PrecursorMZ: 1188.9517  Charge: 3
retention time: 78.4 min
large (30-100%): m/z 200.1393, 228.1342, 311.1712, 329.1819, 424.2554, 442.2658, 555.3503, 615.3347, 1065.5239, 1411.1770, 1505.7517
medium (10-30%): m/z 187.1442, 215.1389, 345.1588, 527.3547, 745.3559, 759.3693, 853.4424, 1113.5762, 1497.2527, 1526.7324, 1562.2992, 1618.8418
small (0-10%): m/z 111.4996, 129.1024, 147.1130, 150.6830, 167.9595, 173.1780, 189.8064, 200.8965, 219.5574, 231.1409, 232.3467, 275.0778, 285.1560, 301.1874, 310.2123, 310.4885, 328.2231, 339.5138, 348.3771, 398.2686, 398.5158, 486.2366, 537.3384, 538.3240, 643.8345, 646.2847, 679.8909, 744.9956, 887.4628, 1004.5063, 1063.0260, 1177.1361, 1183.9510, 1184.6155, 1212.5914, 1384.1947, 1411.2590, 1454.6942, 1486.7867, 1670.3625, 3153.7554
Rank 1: NITILPFSAENIKPGMTVIAGNAFPDTHPEIEK, probability 90%
Matched intensity: 74%
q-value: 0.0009
Protein's organism: Bacillus subtilis
Precursor neutral mass: 3563.833 Da
Order not shown by the fragments: N1-I2, P6-A20, G21-A23, P25-D26, T27-H28, P29-E32
Ions assigned:
y1-H2O: 129.1024
y1: 147.1130
IT-CO internal: 187.1442
a2: 200.1393
IT internal: 215.1389
b2: 228.1342
a3: 301.1874
ITI-H2O internal: 310.2123
b3-H2O: 311.1712
ITI internal: 328.2231
b3: 329.1819
b4-H2O: 424.2554
b4: 442.2658
PGMTV internal: 486.2366
a5: 527.3547
b5-H2O: 537.3384
b5-NH3: 538.3240
b5: 555.3503
y5: 615.3347
PFSAEN internal: 646.2847
y7: 853.4424
y9: 1065.5239
b23^2: 1177.1361
y10: 1212.5914
y13: 1454.6942
y28-NH3^2: 1497.2527
y28^2: 1505.7517
y29^2: 1562.2992
y30^2: 1618.8418

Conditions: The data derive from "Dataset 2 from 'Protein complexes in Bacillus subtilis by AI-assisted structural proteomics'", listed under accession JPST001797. Sample from Bacillus subtilis subsp. subtilis str. 168. The sample: strain: 168; material: cell debris (insoluble fraction); treatment: in-cell crosslinking with DSSO; fraction: SCX 7, SEC 7. The digesting enzyme was trypsin. Acquisition instrument: Q Exactive HF.